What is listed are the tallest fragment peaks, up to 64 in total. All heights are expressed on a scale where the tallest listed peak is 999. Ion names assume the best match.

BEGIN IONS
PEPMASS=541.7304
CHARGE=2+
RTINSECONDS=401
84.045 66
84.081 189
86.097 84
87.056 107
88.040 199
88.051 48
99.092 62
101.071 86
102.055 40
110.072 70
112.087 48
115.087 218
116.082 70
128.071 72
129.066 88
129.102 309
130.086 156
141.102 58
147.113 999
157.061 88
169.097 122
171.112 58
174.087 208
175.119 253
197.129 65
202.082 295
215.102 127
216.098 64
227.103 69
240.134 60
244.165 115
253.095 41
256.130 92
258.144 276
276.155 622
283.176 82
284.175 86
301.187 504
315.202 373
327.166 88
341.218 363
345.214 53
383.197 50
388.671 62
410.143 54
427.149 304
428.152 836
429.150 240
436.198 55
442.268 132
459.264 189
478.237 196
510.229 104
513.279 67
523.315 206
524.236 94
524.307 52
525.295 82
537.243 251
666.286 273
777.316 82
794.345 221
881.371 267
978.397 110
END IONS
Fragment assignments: 202.082: b_2 | 666.286: y_5 | 881.371: y_7 | 175.119: y_1 | 537.243: y_4 | 794.345: y_6 | 174.087: a_2 | 87.056: a_1 | 101.071: imm Q | 777.316: y_6-17 | 84.045: imm E-18 | 388.671: y_6-18^2+ | 436.198: y_3 | 112.087: imm R-17 | 102.055: imm E
Top hit: NSSQETC[+57.0215]TR
P(correct): 0.99
Mods: carbamidomethylation on C7 | Formula: C39H67N15O19S | Calculated monoisotopic mass: 1081.4458 Da | Error: +0.4 ppm | Explained intensity: 21% | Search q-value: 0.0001 | Precursor neutral mass: 1081.446 Da

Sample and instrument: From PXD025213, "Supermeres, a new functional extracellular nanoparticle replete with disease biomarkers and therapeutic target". The sample is from Homo sapiens. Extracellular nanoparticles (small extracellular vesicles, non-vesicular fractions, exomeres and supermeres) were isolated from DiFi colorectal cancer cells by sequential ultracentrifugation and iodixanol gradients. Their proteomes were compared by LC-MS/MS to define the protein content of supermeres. The peptides result from digestion with trypsin. Instrument: Q Exactive Plus; fragmentation: HCD.